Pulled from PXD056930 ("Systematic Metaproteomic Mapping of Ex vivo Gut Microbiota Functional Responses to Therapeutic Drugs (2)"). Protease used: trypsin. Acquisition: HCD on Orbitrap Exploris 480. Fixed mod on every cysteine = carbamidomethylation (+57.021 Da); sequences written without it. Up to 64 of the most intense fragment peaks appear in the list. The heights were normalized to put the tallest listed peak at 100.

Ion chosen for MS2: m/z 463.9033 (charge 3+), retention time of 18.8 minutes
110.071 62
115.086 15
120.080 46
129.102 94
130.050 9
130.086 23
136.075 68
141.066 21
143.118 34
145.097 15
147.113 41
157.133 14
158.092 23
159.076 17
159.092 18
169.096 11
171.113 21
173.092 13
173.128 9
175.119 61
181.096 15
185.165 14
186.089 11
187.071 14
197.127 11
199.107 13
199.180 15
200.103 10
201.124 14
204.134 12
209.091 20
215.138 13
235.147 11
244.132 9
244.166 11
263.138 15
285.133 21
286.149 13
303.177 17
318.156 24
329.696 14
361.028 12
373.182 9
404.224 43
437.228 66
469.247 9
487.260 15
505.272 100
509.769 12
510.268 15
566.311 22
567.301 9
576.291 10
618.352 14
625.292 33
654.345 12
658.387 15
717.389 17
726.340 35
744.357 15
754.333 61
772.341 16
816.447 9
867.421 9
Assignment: EEIRDEITTQR
Probability correct: 99%
Competing matches: none close
PTMs: none; Chemical formula: C56H96N18O23; Calculated monoisotopic mass: 1388.6896 Da; Mass error: -1.1 ppm; Bonds covered: 7 of 10; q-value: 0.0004; Observed mass: 1388.688 Da; Stretches of unproven order: R4-E6
Annotated peaks:
158.092: y1-NH3+
175.119: y1+
244.132: y4-H2O++
286.149: y2-NH3+
303.177: y2+
404.224: y3+
487.260: y4-H2O+
505.272: y4+
509.769: y8++
510.268: b4-H2O+
566.311: y9++
618.352: y5+
625.292: b5-H2O+
754.333: b6-H2O+
772.341: b6+
867.421: b7-H2O+